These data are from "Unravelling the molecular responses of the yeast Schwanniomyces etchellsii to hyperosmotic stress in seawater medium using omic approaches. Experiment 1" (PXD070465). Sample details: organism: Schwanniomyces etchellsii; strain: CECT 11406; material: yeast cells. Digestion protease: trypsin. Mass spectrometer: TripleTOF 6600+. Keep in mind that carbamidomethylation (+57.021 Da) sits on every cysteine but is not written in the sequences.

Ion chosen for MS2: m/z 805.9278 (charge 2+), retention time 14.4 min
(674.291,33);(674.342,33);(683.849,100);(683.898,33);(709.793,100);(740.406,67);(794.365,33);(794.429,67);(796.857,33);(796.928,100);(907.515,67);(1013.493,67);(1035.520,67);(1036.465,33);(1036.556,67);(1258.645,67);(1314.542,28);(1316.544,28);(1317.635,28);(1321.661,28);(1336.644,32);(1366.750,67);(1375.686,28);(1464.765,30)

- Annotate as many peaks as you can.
  y6	794.429
y7	907.515
y8	1036.556
y11++	683.849
y12++	740.406
b11	1336.644
b12	1464.765
precursor-H2O++	796.928

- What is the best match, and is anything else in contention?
  MLSDKELYEINKK - secure

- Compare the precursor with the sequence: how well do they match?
  Theory gives m/z 805.9265; the error is then +1.6 ppm.

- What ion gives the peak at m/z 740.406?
  m/z 740.406, ion y12++, the last 12 residues (LSDKELYEINKK), charge 2+.

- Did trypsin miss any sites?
  Yes; the enzyme missed 2, after K5 and K12.

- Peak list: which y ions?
  y6, y7, y8, y11 and y12.